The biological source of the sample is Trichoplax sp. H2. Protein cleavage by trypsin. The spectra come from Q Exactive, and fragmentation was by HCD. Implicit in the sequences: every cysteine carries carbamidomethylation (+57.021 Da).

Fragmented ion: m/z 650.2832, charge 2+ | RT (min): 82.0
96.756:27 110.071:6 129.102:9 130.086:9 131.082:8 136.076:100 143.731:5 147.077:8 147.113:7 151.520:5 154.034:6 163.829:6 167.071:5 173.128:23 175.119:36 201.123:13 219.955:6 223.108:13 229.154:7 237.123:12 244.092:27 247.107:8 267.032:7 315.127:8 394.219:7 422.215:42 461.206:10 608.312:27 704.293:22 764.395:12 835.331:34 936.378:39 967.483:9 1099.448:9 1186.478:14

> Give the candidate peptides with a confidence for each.
ISYTMNENGDR
Probability: 99%
Alternatives: -

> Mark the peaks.
136.076 [immonium Y], 173.128 [a2], 175.119 [y1], 201.123 [b2], 244.092 [int NE], 461.206 [y4], 704.293 [y6], 835.331 [y7], 936.378 [y8], 1099.448 [y9], 1186.478 [y10]

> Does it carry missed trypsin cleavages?
There are none.

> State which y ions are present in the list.
y1, y4, y6, y7, y8, y9 and y10.